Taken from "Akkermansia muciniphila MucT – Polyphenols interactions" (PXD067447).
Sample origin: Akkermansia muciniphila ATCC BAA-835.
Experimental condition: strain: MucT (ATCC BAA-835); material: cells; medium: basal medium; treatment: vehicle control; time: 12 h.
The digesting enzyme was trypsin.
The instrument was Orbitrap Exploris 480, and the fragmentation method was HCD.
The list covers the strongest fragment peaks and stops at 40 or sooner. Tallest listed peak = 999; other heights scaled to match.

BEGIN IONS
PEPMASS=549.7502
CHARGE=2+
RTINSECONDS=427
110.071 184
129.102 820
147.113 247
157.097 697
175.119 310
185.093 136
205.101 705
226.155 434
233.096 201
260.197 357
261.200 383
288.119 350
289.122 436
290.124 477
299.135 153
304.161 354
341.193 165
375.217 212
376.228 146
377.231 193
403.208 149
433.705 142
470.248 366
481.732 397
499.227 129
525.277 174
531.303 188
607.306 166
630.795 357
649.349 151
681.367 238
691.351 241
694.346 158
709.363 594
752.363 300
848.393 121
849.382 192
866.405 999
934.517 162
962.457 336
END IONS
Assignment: TMNCTDKTGK (very strong)
Mods: none | Formula: C42H75N13O17S2 | Calculated mass: 1097.4845 Da | Precursor mass error: +1.2 ppm | Explained intensity: 32% | Cleavages seen: 5 of 9 | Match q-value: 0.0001 | Protein match: DNA topoisomerase (ATP-hydrolyzing) (Amuc_1286, B2URM6) | Location: 776-785 | Organism: Akkermansia muciniphila | Neutral mass: 1097.486 Da
Peaks accounted for: y8 866.405; y1-H2O 129.102; a2 205.101; y7 752.363; y1 147.113; b2 233.096; y8-NH3 849.382; y6 649.349; y8++ 433.705; y9++ 499.227; y8-H2O 848.393